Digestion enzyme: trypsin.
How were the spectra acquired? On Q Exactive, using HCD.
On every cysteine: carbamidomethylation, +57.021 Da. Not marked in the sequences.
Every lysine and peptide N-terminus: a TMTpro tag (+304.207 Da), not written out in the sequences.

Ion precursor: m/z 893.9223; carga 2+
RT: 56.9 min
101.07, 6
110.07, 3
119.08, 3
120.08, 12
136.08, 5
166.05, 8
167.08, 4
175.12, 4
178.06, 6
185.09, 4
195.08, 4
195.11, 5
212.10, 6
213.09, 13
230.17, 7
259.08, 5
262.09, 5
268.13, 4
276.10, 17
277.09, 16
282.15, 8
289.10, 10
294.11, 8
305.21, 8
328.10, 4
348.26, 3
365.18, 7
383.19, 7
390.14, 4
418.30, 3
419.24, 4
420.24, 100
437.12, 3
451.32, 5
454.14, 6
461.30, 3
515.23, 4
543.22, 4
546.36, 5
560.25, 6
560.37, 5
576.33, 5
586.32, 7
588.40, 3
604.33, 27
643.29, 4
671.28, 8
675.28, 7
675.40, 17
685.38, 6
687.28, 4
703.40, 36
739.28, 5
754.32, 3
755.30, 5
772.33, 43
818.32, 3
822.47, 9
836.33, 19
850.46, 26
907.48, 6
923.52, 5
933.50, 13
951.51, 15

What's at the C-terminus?
That is methionine (M).

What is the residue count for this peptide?
A total of 13 residues.

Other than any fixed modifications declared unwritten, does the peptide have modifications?
Yes. Present: oxidation on M13.

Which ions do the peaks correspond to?
101.07 imm(Q), 120.08 imm(F), 166.05 y1, 167.08 int PS-H2O, 185.09 int PS, 195.11 int PP, 262.09 int TC, 276.10 y2-H2O, 277.09 y2-NH3, 282.15 int PPS, 289.10 int CQ, 294.11 y2, 305.21 cleaved tag, 383.19 int TPPS, 390.14 y3-CH4SO, 420.24 b1, 437.12 y3-NH3, 454.14 y3, 543.22 int PPSTC, 576.33 a3, 586.32 b3-H2O, 604.33 b3, 671.28 int PPSTCQ, 675.28 y6-CH4SO, 675.40 a4, 685.38 b4-H2O, 703.40 b4, 739.28 y6, 772.33 y7-CH4SO, 818.32 y7-H2O, 822.47 a5, 836.33 y7, 850.46 b5, 923.52 a6, 933.50 b6-H2O, 951.51 b6

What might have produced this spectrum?
DPSVFTPPSTCQM[+15.9949] (very strong)

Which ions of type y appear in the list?
y1, y2, y3, y6 and y7.

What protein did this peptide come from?
Mammalian ependymin-related protein 1 (EPDR1, Q9UM22), residues 200 to 212.